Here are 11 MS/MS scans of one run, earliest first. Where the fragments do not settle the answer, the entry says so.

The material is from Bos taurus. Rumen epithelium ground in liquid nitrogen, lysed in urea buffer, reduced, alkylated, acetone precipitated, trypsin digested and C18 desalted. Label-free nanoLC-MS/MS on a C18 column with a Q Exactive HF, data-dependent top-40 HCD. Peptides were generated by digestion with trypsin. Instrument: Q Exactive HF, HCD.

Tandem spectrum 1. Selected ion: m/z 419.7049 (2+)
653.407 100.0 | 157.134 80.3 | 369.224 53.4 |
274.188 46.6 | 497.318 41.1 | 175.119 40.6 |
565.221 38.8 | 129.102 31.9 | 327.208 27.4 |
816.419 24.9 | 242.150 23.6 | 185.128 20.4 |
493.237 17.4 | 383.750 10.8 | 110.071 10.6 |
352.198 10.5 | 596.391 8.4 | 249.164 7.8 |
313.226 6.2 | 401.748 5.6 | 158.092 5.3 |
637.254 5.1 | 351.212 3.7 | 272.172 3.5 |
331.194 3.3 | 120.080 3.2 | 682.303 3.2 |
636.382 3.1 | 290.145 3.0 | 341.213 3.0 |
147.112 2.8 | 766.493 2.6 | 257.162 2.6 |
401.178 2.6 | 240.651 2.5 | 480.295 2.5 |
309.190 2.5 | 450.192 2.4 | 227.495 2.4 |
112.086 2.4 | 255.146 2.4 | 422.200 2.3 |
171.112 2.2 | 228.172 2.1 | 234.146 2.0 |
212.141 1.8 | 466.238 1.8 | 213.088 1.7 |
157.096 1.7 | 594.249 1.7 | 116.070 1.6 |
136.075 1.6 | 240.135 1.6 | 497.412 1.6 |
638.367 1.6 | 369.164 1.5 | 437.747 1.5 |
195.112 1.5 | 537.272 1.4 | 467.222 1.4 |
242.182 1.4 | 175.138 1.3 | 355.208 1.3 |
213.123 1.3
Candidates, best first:
* ALGGEDVR + a sodium ion in place of a proton (+21.982 Da) (site open) (confidence 90%)
Organism: Bos taurus
Fragment ions: 157.134 (a2) | 274.188 (y2) | 175.119 (y1) | 565.221 (b6) | 242.150 (b3) | 185.128 (b2) | 158.092 (y1-17) | 637.254 (y6-17) | 257.162 (y2-17) | 450.192 (b5) | 112.086 (R-17 immonium) | 422.200 (a5)

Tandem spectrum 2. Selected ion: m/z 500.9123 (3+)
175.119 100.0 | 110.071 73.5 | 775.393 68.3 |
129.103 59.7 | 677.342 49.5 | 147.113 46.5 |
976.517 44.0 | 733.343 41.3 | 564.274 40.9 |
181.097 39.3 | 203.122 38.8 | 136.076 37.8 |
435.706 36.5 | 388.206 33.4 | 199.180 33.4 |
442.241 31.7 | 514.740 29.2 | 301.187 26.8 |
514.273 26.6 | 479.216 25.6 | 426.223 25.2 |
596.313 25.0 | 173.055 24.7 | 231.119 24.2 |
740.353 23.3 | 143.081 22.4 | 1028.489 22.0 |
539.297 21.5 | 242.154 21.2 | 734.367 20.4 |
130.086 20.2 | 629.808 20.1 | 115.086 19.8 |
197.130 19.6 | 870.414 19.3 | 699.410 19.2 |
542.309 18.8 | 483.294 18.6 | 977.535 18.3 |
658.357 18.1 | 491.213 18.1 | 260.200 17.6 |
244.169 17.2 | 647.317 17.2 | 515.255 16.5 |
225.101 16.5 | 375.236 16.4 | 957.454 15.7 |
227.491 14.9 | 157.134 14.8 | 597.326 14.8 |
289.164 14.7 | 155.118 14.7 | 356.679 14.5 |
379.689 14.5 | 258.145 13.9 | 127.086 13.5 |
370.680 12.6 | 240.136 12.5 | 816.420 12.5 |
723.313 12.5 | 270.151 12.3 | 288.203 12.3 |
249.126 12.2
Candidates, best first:
* AAVMVASHNEDTVR isolated at M+1 (confidence 99%)
Mods: none; Molecular formula: C61H102N20O22S; Theoretical neutral mass: 1498.7198 Da; Cleavages seen: 9 of 13; Organism: Bos taurus; Residues whose order the peaks leave open: N9-D11, T12-V13
Fragment ions: 175.119 (y1) | 110.071 (H immonium) | 733.343 (y6) | 564.274 (y10(2+)) | 435.706 (y7(2+)) | 514.740 (y9(2+)) | 479.216 (y8(2+)) | 143.081 (b2) | 1028.489 (y9) | 242.154 (b3) | 629.808 (y11(2+)) | 115.086 (a2) | 870.414 (y7) | 375.236 (y3) | 957.454 (y8) | 258.145 (int(VAS)) | 240.136 (int(VAS-18))

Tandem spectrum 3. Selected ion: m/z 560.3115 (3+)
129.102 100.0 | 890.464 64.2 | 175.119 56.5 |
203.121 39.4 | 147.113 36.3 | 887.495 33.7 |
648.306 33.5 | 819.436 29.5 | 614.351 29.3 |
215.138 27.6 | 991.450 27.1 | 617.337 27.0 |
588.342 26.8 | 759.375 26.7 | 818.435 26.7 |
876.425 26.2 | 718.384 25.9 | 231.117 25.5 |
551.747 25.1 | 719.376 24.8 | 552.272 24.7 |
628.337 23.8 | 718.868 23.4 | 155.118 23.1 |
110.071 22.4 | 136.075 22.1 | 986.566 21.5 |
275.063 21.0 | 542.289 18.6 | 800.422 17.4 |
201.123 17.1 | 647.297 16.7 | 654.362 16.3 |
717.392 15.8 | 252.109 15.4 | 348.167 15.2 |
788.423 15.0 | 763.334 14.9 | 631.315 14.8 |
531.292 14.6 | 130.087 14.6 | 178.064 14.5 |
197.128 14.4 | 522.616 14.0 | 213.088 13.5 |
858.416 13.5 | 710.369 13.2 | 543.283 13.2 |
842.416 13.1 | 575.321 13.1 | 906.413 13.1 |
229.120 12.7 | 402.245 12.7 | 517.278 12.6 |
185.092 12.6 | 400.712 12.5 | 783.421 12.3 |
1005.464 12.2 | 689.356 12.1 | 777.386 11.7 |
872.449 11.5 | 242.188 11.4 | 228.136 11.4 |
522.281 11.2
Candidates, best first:
* LKETGYVVERPSTAK isolated at M+1 (confidence 99%)
Mods: none; Molecular formula: C74H124N20O24; Theoretical neutral mass: 1676.9097 Da; Cleavages seen: 8 of 14; Residues whose order the peaks leave open: T4-G5, E9-A14
Fragment ions: 129.102 (y1-18) | 147.113 (y1) | 887.495 (y8) | 719.376 (y13(2+) isotope) | 628.337 (b11-17(2+)) | 718.868 (y13(2+)) | 136.075 (Y immonium) | 986.566 (y9) | 201.123 (y2-17) | 654.362 (y12(2+)) | 788.423 (y7) | 130.087 (y1-17) | 522.616 (y14(3+) isotope) | 710.369 (y13-17(2+)) | 575.321 (y10(2+)) | 242.188 (b2) | 522.281 (y14(3+))

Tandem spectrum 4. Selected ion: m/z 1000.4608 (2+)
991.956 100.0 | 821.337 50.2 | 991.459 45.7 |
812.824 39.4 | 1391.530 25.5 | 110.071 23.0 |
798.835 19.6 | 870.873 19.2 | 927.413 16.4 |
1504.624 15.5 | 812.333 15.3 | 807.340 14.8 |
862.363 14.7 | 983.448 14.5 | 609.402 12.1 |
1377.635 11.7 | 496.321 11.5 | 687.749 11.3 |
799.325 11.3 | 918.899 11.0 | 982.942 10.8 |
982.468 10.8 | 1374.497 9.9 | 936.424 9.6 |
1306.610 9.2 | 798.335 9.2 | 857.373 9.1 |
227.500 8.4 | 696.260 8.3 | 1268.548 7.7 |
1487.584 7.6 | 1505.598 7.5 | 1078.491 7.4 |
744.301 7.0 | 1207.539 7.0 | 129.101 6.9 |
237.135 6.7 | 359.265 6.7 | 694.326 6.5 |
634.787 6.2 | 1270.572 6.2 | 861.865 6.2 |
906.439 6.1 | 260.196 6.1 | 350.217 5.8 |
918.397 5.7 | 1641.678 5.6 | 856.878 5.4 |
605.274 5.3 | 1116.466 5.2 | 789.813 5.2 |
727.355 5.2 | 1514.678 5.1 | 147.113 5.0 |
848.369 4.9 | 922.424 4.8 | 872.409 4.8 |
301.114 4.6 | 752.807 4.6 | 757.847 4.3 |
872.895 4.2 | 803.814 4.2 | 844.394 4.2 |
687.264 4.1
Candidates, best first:
* QQTQHAVEGDC(cam)DIHVLK with a sodium ion in place of a proton (+21.982 Da); the site is not settled (confidence 90%)
Organism: Bos taurus
Fragment ions: 991.956 (prec-17(2+)) | 821.337 (b14(2+)) | 991.459 (prec-18(2+)) | 812.824 (b14-17(2+)) | 1391.530 (b12) | 110.071 (H immonium) | 870.873 (b15(2+)) | 927.413 (b16(2+)) | 1504.624 (b13) | 812.333 (b14-18(2+)) | 862.363 (b15-17(2+)) | 609.402 (y5) | 1377.635 (y12) | 496.321 (y4) | 687.749 (b12-17(2+)) | 918.899 (b16-17(2+)) | 1374.497 (b12-17) | 936.424 (y16(2+)) | 1306.610 (y11) | 696.260 (b12(2+)) | 1487.584 (b13-17) | 1078.491 (y9) | 744.301 (b13-17(2+)) | 1207.539 (y10) | 129.101 (y1-18) | 237.135 (int(HV)) | 359.265 (y3) | 694.326 (b6) | 861.865 (b15-18(2+)) | 906.439 (y7) | 260.196 (y2) | 350.217 (int(IHV)) | 918.397 (b16-18(2+)) | 1641.678 (b14) | 605.274 (b5-18) | 1514.678 (y13) | 147.113 (y1) | 922.424 (b8) | 872.409 (y15(2+)) | 752.807 (b13(2+)) | 757.847 (y13(2+)) | 687.264 (b12-18(2+))

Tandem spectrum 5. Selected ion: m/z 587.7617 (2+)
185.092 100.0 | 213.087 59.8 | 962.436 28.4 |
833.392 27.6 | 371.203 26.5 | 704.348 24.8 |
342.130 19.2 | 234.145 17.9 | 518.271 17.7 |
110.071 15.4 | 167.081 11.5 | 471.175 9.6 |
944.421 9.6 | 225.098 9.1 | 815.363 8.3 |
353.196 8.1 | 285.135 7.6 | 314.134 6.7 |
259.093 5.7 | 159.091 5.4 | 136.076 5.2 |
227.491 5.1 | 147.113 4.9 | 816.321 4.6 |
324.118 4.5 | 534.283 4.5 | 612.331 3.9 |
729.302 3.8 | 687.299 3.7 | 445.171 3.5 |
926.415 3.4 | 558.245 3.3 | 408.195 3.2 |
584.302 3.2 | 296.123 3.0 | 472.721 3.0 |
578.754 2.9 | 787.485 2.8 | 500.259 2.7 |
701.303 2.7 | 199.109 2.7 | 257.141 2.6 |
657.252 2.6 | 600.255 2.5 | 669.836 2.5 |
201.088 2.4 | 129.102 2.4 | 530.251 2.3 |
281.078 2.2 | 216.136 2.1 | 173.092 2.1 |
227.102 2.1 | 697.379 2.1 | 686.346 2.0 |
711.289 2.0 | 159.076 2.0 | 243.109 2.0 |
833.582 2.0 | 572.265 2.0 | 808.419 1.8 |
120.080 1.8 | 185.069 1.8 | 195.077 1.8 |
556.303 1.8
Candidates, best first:
* (+26)-DAEEWFHSK (confidence 75%)
Fragment ions: 185.092 (a2) | 213.087 (b2) | 962.436 (y7) | 833.392 (y6) | 371.203 (y3) | 704.348 (y5) | 342.130 (b3) | 234.145 (y2) | 518.271 (y4) | 110.071 (H immonium) | 471.175 (b4) | 944.421 (y7-18) | 225.098 (int(HS)) | 353.196 (y3-18) | 285.135 (int(FH)) | 314.134 (a3) | 259.093 (int(EE)) | 159.091 (W immonium) | 147.113 (y1) | 324.118 (b3-18) | 445.171 (int(EEW)) | 558.245 (int(WFHS)) | 408.195 (y6-18(2+)) | 472.721 (y7-18(2+)) | 578.754 (prec-18(2+)) | 500.259 (y4-18) | 257.141 (int(FH-28)) | 657.252 (b5) | 600.255 (int(EWFH)) | 201.088 (int(AE)) | 129.102 (y1-18) | 216.136 (y2-18) | 173.092 (int(AE-28)) | 686.346 (y5-18) | 120.080 (F immonium) | 195.077 (b2-18)

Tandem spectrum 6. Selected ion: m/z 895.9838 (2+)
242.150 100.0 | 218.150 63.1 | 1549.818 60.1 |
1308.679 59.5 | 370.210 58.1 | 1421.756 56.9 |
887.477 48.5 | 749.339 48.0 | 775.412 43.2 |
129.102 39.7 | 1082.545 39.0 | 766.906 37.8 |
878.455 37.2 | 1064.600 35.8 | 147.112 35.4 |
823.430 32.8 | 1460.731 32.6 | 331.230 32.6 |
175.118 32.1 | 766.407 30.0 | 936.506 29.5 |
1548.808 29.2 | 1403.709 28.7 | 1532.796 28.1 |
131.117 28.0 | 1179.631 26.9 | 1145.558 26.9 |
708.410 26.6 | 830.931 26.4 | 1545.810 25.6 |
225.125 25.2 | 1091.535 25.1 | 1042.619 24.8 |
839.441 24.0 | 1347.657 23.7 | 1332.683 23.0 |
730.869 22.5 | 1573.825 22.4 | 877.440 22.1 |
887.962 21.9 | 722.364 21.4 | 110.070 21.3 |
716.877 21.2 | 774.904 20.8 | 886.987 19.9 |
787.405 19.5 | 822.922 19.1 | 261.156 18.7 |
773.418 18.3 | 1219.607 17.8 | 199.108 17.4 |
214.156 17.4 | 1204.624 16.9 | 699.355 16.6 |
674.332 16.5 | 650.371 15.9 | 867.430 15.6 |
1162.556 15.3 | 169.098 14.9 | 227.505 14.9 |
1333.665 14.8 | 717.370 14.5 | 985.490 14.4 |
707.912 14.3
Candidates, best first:
* LQQLEDKLNNELLAK, carrying a sodium ion in place of a proton (+21.982 Da) at an undetermined site (confidence 90%)
Organism: Bos taurus
Fragment ions: 242.150 (b2) | 218.150 (y2) | 1549.818 (y13) | 1308.679 (y11) | 370.210 (b3) | 1421.756 (y12) | 887.477 (prec-17(2+)) | 749.339 (b6) | 775.412 (y13(2+)) | 129.102 (y1-18) | 766.906 (y13-17(2+)) | 147.112 (y1) | 823.430 (b14(2+) isotope) | 1460.731 (b12) | 331.230 (y3) | 766.407 (y13-18(2+)) | 1532.796 (y13-17) | 830.931 (y14-17(2+)) | 225.125 (b2-17) | 1042.619 (y9) | 839.441 (y14(2+)) | 1347.657 (b11) | 730.869 (b12(2+)) | 1573.825 (b13) | 877.440 (b7) | 722.364 (b12-17(2+)) | 886.987 (prec-18(2+)) | 787.405 (b13(2+)) | 822.922 (b14(2+)) | 214.156 (a2) | 674.332 (b11(2+))

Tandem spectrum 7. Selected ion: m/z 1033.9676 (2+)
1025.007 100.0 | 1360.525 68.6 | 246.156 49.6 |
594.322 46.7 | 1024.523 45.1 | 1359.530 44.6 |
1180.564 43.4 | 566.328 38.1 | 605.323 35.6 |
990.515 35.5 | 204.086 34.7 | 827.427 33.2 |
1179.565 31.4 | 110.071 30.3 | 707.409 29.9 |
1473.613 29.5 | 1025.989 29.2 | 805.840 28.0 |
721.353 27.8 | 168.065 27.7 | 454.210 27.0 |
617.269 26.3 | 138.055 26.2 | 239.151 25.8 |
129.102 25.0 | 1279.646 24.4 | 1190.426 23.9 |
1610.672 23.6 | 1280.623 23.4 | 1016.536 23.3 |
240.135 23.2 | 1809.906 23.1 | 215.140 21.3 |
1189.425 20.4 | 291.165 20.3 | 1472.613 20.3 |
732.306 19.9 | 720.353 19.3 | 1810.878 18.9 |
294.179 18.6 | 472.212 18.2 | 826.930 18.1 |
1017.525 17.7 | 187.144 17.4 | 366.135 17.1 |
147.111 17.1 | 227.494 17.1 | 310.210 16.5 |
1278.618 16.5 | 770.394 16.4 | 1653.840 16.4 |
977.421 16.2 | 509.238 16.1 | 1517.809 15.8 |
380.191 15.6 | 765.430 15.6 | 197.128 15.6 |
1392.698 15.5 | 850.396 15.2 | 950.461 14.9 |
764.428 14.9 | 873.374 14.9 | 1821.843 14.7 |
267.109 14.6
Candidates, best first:
* ITLEHLGIC(cam)C(cam)HDYC(cam)FK isolated at M+1 (confidence 99%)
Mods: carbamidomethylation on C9, carbamidomethylation on C10 and carbamidomethylation on C14; Molecular formula: C90H136N24O26S3; Theoretical neutral mass: 2064.9220 Da; Cleavages seen: 10 of 15; Organism: Bos taurus; Residues whose order the peaks leave open: I1-T2, L3-H5, C9-H11
Fragment ions: 1360.525 (y10 isotope) | 594.322 (b5) | 1359.530 (y10) | 1180.564 (b10-18 isotope) | 566.328 (a5) | 1179.565 (b10-18) | 110.071 (H immonium) | 707.409 (b6) | 1473.613 (y11 isotope) | 454.210 (y3) | 617.269 (y4) | 129.102 (y1-18) | 1190.426 (y8 isotope) | 215.140 (b2) | 1189.425 (y8) | 1472.613 (y11) | 732.306 (y5) | 294.179 (y2) | 187.144 (a2) | 147.111 (y1) | 310.210 (b3-18) | 380.191 (int(LEH)) | 765.430 (b7 isotope) | 197.128 (b2-18) | 764.428 (b7)

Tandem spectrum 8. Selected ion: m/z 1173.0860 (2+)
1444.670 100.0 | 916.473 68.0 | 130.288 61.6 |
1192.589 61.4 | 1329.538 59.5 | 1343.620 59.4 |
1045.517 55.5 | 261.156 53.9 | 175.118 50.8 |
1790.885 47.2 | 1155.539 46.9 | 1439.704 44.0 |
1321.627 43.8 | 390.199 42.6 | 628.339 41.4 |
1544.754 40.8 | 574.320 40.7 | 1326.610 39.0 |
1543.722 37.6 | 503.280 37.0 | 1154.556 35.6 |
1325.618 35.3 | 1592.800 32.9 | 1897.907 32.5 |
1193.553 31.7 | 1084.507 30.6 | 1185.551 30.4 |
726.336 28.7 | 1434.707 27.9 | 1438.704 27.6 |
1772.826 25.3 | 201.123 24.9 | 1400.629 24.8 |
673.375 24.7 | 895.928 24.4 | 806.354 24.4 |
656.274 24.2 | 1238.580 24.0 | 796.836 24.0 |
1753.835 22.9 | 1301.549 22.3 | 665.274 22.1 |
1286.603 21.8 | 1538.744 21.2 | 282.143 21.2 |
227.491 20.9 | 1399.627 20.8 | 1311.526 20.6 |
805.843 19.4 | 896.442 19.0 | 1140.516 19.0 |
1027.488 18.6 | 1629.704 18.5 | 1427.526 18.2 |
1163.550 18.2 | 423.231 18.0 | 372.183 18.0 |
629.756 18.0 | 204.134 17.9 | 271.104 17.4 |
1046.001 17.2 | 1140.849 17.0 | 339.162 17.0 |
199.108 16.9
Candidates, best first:
* SLVSGGATQVTGTTGAMVTSDTFR isolated at M+1 (confidence 98%)
Mods: none; Molecular formula: C97H162N28O37S; Theoretical neutral mass: 2343.1376 Da; Cleavages seen: 12 of 23; Organism: Bos taurus; Residues whose order the peaks leave open: S1-L2, V3-A7, T8-Q9, A16-V18, T19-D21, T22-F23
Fragment ions: 1444.670 (y14) | 1343.620 (y13) | 175.118 (y1) | 1326.610 (y13-17) | 1543.722 (y15) | 1325.618 (y13-18) | 1084.507 (y10) | 1185.551 (y11) | 726.336 (y6) | 1772.826 (y17) | 201.123 (b2) | 1286.603 (y12) | 1027.488 (y9) | 1163.550 (prec-18(2+)) | 423.231 (y3)

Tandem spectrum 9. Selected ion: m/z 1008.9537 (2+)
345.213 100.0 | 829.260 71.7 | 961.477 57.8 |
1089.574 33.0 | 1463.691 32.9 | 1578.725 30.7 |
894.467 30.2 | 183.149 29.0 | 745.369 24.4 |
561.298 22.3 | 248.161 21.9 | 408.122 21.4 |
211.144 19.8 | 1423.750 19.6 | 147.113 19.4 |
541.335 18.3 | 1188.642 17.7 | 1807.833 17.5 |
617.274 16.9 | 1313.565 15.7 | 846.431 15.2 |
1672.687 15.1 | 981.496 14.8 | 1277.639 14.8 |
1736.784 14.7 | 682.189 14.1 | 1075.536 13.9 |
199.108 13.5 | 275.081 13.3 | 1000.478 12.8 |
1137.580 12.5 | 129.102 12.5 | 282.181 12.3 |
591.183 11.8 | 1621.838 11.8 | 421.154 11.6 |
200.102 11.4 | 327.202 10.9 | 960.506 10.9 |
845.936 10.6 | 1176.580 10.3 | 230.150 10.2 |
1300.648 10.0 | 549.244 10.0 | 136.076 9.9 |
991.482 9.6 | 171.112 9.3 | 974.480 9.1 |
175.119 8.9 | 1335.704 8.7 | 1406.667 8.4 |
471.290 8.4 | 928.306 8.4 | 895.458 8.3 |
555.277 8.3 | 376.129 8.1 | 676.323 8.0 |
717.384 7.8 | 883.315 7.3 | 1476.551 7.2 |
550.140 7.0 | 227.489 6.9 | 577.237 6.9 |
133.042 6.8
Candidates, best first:
* C(pyrocam)YTC(cam)NFVKPC(cam)YPVPTK (confidence 70%)
Fragment ions: 345.213 (y3) | 829.260 (b6) | 961.477 (y8) | 1089.574 (y9) | 248.161 (y2) | 408.122 (b3) | 147.113 (y1) | 541.335 (y5) | 1188.642 (y10) | 617.274 (int(PC(cam)YPV)) | 1672.687 (b13) | 682.189 (b5) | 199.108 (int(PT)) | 275.081 (int(C(cam)N)) | 129.102 (y1-18) | 421.154 (int(PC(cam)Y)) | 327.202 (y3-18) | 230.150 (y2-18) | 549.244 (int(KPC(cam)Y)) | 136.076 (Y immonium) | 171.112 (int(PT-28)) | 1335.704 (y11) | 376.129 (int(TC(cam)N)) | 1476.551 (b11) | 550.140 (b4-18) | 577.237 (b9(2+)) | 133.042 (C(cam) immonium)

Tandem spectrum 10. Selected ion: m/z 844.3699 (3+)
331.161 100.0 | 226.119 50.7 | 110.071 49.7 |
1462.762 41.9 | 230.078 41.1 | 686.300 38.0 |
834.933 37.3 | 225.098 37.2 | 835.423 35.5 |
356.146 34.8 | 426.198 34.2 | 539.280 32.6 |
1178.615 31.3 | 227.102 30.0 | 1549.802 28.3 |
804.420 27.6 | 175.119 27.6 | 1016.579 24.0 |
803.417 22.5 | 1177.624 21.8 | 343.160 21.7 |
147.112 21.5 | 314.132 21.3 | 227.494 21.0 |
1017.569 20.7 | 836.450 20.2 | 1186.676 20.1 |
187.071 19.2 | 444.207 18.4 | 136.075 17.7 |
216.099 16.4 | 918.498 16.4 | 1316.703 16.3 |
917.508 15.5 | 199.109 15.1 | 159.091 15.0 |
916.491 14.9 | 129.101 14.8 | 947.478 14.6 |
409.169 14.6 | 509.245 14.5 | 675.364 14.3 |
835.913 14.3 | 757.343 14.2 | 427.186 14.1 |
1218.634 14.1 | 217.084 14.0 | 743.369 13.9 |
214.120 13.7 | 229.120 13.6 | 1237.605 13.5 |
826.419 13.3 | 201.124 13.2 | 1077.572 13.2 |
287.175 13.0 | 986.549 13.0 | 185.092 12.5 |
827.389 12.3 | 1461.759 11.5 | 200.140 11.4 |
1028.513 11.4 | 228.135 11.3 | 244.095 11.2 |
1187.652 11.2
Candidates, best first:
* DNLTLWTADNAGEEGGEAPEEPQS isolated at M+1 (confidence 85%)
Mods: none; Molecular formula: C105H156N28O45; Theoretical neutral mass: 2529.0779 Da; Cleavages seen: 7 of 23; Organism: Bos taurus; Residues whose order the peaks leave open: D1-N2, L5-W6, T7-E17, P19-E21, P22-S24
Fragment ions: 331.161 (y3) | 230.078 (b2) | 686.300 (y6) | 356.146 (int(PEE)) | 426.198 (b4-18) | 539.280 (b5-18) | 343.160 (b3) | 314.132 (y3-17) | 444.207 (b4) | 216.099 (y2-18) | 159.091 (W immonium) | 757.343 (y7) | 427.186 (b4-17) | 217.084 (y2-17) | 743.369 (b6) | 826.419 (b7-18) | 827.389 (b7-17) | 244.095 (int(EGG))

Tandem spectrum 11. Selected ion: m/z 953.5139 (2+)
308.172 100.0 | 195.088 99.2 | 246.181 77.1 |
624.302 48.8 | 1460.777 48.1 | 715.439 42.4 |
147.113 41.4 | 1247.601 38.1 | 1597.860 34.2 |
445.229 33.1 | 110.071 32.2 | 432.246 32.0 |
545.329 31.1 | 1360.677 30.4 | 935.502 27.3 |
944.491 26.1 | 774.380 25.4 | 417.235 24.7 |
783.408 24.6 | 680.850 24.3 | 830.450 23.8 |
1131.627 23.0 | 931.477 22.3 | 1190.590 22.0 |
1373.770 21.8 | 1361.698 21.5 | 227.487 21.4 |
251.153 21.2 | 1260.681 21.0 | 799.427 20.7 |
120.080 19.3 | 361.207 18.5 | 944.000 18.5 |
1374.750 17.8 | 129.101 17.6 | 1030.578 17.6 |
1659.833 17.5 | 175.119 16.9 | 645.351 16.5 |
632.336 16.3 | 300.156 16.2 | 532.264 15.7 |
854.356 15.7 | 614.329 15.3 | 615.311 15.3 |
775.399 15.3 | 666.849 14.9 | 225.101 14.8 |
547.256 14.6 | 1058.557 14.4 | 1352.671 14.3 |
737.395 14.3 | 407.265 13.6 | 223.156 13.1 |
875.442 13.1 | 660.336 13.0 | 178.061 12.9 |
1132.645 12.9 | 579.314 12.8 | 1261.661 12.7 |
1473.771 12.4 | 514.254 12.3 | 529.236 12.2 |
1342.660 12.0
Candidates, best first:
* GHLHSLETSIDGILADVK isolated at M+1 (confidence 99%)
Mods: none; Molecular formula: C83H137N23O28; Theoretical neutral mass: 1904.0003 Da; Cleavages seen: 15 of 17; Organism: Bos taurus; Residues whose order the peaks leave open: G1-H2, S9-I10
Fragment ions: 308.172 (b3) | 195.088 (b2) | 246.181 (y2) | 624.302 (b12(2+)) | 1460.777 (y14) | 715.439 (y7) | 147.113 (y1) | 1247.601 (b12) | 1597.860 (y15) | 445.229 (b4) | 110.071 (H immonium) | 432.246 (y4) | 545.329 (y5) | 1360.677 (b13) | 944.491 (prec-17(2+)) | 774.380 (b7) | 417.235 (a4) | 680.850 (b13(2+)) | 830.450 (y8) | 1131.627 (y11) | 1190.590 (b11) | 1373.770 (y13) | 251.153 (int(HL)) | 1260.681 (y12) | 799.427 (y15(2+)) | 361.207 (y3) | 944.000 (prec-18(2+)) | 129.101 (y1-18) | 1030.578 (y10) | 1659.833 (b16) | 645.351 (b6) | 300.156 (int(LAD)) | 532.264 (b5) | 225.101 (int(HS)) | 737.395 (b14(2+)) | 223.156 (int(HL-28)) | 875.442 (b8) | 1473.771 (b14) | 514.254 (b5-18) | 1342.660 (b13-18)